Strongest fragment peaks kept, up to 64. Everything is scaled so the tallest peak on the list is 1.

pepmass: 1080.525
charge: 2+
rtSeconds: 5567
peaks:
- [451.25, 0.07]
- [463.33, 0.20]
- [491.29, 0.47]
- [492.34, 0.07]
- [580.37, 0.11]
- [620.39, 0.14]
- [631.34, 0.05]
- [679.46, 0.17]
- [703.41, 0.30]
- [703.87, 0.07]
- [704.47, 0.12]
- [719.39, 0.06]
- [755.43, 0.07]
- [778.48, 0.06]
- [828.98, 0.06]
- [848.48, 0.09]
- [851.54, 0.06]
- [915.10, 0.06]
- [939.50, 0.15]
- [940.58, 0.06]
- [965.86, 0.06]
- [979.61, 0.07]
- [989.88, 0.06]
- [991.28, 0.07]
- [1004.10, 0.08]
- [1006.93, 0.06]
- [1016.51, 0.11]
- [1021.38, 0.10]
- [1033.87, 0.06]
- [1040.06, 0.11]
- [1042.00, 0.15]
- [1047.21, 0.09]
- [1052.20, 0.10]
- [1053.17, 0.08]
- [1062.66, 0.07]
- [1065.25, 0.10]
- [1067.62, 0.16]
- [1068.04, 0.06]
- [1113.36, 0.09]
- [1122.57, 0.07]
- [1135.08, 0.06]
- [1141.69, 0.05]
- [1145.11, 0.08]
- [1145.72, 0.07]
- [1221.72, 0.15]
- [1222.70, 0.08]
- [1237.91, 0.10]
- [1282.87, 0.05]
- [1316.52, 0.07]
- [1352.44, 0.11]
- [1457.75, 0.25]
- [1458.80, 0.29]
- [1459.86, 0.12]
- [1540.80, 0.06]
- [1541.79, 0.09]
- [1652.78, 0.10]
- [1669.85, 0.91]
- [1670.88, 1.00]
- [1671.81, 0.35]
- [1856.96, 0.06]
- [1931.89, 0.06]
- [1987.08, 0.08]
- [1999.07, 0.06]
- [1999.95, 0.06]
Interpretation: [+304.2071]-WPDFNQEGYVGGTMVR [90%]
Mods: a TMTpro tag on the N-terminus
Monoisotopic mass: 2159.0431 Da
Matched intensity: 47%
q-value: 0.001
Precursor neutral mass: 2159.035 Da
Stretches of unproven order: P2-D3, F4-E7, G8-Y9, G11-R16
Labelled peaks:
a(1)	463.33
b(1)	491.29
b(1) 13C	492.34
y(6)	620.39
b(3)	703.41
y(7)	719.39
y(9)	939.50
y(9) 13C	940.58
b(7)	1221.72
b(7) 13C	1222.70
y(13)	1457.75
b(10)	1540.80
y(15)-NH3	1652.78
y(15)	1669.85
y(15) 13C	1670.88

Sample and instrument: The material is from Macaca mulatta. The sample: run type: fraction series; material: seminal fluid; mixed conditions: pre-THC, moderate THC, heavy THC and post-discontinuation samples plus pooled reference. enzyme=trypsin. Instrument for these spectra: Orbitrap Fusion. Low-resolution MS/MS; allow 0.5 m/z on fragment masses.